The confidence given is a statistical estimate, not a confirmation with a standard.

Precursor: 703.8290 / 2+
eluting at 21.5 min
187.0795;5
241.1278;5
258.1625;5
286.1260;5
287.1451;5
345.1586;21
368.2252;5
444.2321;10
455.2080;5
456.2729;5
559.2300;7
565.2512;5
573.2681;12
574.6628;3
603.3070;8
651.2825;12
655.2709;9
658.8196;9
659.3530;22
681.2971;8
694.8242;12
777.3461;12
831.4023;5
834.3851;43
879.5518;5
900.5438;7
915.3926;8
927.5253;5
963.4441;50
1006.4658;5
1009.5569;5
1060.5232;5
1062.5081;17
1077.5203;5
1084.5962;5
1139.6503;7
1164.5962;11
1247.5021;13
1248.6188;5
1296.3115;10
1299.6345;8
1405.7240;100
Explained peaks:
b3+ 345.1586
b4+ 444.2321
y4-H2O+ 456.2729
b5+ 573.2681
y5+ 603.3070
prec-H2O++ 694.8242
y7+ 777.3461
y8+ 834.3851
b9-H2O+ 915.3926
y9+ 963.4441
y10+ 1062.5081
y11+ 1248.6188
Suggested sequence: SAWVEGSSEAEVR (0.99)
Molecular formula: C59H91N17O23
Theoretical neutral mass: 1405.6474 Da
Cleavages seen: 6 of 12
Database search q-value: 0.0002
Measured neutral mass: 1405.643 Da

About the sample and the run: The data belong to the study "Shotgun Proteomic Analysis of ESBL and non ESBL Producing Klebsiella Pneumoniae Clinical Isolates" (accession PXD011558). The sample was sourced from Klebsiella pneumoniae subsp. pneumoniae KP5-1. Shotgun proteomics of clinical Klebsiella pneumoniae isolates, comparing isolates that produce extended-spectrum beta-lactamase (ESBL) with non-producers. Proteins reduced with DTT, alkylated with iodoacetamide and digested overnight with trypsin at 37°C; analysed by shotgun LC-MS/MS on a TripleTOF 5600. Proteins were cut into peptides with trypsin. MS/MS acquired on TripleTOF 5600.